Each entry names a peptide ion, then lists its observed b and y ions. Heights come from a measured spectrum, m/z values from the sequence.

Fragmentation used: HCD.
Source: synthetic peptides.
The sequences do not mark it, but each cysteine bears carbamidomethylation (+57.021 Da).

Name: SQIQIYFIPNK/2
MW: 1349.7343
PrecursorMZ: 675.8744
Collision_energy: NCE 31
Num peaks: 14
147.113 100 y1
216.098 859 b2
261.156 90 y2
329.182 160 b3
358.208 999 y3
457.241 100 b4
471.293 150 y4
570.325 30 b5
618.361 110 y5
781.424 230 y6
880.456 30 b7
894.508 170 y7
1022.567 130 y8
1135.651 110 y9

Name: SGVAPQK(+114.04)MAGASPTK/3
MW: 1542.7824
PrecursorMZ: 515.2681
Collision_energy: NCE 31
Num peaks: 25
145.061 60 b2
147.113 50 y1
244.129 430 b3
248.160 30 y2
315.166 140 b4
316.174 20 y7 2+
345.213 250 y3
391.711 30 b7 2+
432.245 110 y4
502.763 60 y9 2+
503.282 60 y5
540.278 40 b6
560.304 470 y6
566.793 30 y10 2+
600.296 20 b12 2+
615.319 999 y11 2+
631.341 440 y7
650.838 390 y12 2+
728.882 20 y14 2+
762.381 200 y8
782.416 70 b7
913.456 20 b8
1004.519 90 y9
1132.578 30 y10
1229.631 10 y11

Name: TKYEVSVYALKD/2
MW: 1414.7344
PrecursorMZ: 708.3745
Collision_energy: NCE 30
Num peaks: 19
230.150 999 b2
262.140 659 y2
393.213 330 b3
446.261 230 y4
485.748 30 b8 2+
521.266 30 b9 2+
522.256 140 b4
609.324 270 y5
621.324 180 b5
641.856 30 b11 2+
657.851 130 y11 2+
795.425 320 y7
807.425 110 b7
894.493 270 y8
970.488 70 b8
1023.536 370 y9
1041.525 150 b9
1154.609 160 b10
1186.599 879 y10

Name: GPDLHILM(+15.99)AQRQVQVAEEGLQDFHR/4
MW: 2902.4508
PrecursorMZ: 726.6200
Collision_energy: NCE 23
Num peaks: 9
574.273 500 y4
702.332 999 y5
802.422 999 b14 2+
841.096 500 y21 3+
851.956 999 b15 2+
872.437 500 y7
887.475 999 b16 2+
951.996 500 b17 2+
1045.028 500 b19 2+

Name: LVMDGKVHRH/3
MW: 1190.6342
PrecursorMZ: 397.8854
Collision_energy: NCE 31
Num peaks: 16
156.077 260 y1
213.160 190 b2
225.122 20 y3 2+
274.656 20 y4 2+
312.178 190 y2
338.704 50 y5 2+
367.214 629 y6 2+
424.728 380 y7 2+
449.237 400 y3
490.248 999 y8 2+
539.782 310 y9 2+
548.305 390 y4
676.400 30 y5
733.422 120 y6
848.449 170 y7
979.489 10 y8

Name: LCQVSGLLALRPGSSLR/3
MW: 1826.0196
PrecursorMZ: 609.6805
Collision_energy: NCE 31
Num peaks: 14
175.119 20 y1
274.122 200 b2
402.181 80 b3
443.267 20 y8 2+
478.785 30 y9 2+
501.249 20 b4
535.327 50 y10 2+
591.870 20 y11 2+
616.341 40 y6
620.380 170 y12 2+
663.896 689 y13 2+
713.430 559 y14 2+
777.460 999 y15 2+
857.475 120 y16 2+

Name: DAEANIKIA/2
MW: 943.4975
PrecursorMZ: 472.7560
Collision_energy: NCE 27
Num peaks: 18
187.071 999 b2
203.139 340 y2
279.684 30 y5 2+
315.203 10 y6 2+
316.114 549 b3
331.234 579 y3
371.690 90 b7 2+
379.724 80 y7 2+
387.151 160 b4
415.243 30 y8 2+
444.318 190 y4
501.194 190 b5
558.361 400 y5
614.278 519 b6
629.398 869 y6
742.373 100 b7
758.441 659 y7
855.457 170 b8

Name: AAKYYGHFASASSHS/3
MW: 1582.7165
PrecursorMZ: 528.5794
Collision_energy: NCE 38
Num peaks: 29
106.050 65 y1
143.081 272 b2
243.109 999 y2
271.176 65 b3
330.141 324 y3
396.195 389 b7 2+
417.173 260 y4
434.240 195 b4
465.707 260 y9 2+
469.730 130 b8 2+
488.210 246 y5
494.218 195 y10 2+
548.764 52 b10 2+
575.242 532 y6
575.749 169 y11 2+
584.283 52 b11 2+
597.303 39 b5
646.279 584 y7
654.325 260 b6
657.281 156 y12 2+
671.315 26 b13 2+
721.328 78 y13 2+
791.383 221 b7
793.348 389 y8
930.406 26 y9
938.452 26 b8
987.428 117 y10
1009.489 13 b9
1150.491 39 y11

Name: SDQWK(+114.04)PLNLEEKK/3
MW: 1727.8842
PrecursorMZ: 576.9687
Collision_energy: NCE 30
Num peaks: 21
147.113 310 y1
203.066 300 b2
275.208 230 y2
323.692 40 y5 2+
331.125 320 b3
380.175 60 b5 2+
380.714 40 y6 2+
404.250 80 y3
485.782 579 y8 2+
517.204 110 b4
533.293 260 y4
606.851 519 y9 2+
646.377 270 y5
699.891 390 y10 2+
759.342 180 b5
760.420 480 y6
763.920 60 y11 2+
821.433 100 y12 2+
873.504 150 y7
970.557 999 y8
1212.695 50 y9

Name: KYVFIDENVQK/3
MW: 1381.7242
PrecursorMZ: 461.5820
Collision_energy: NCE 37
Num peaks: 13
147.113 270 y1
275.171 270 y2
292.166 110 b2
374.240 190 y3
391.234 410 b3
488.283 230 y4
538.302 999 b4
617.325 180 y5
651.386 100 b5
732.352 380 y6
766.413 60 b6
845.436 20 y7
1009.499 20 b8

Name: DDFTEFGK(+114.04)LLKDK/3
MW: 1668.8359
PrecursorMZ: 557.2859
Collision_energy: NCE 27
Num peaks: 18
147.113 40 y1
231.061 270 b2
262.140 50 y2
378.130 50 b3
390.235 40 y3
429.774 10 y6 2+
458.285 70 y7 2+
479.177 30 b4
503.319 40 y4
531.819 210 y8 2+
596.340 320 y9 2+
616.403 50 y5
646.864 999 y10 2+
720.398 959 y11 2+
777.912 80 y12 2+
858.541 10 y6
915.562 40 y7
1062.631 40 y8

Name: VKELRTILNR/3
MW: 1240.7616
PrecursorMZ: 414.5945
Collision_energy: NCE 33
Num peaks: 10
175.119 280 y1
228.171 20 b2
289.162 40 y2
386.743 20 y6 2+
402.246 70 y3
443.285 420 y7 2+
507.806 939 y8 2+
515.330 40 y4
571.854 999 y9 2+
616.378 100 y5

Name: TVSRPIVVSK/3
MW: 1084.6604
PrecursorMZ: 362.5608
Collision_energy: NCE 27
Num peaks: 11
147.113 80 y1
201.123 70 b2
234.145 180 y2
333.213 60 y3
399.763 10 y7 2+
432.282 30 y4
443.279 999 y8 2+
492.814 230 y9 2+
642.419 40 y6
654.393 20 b6
753.462 10 b7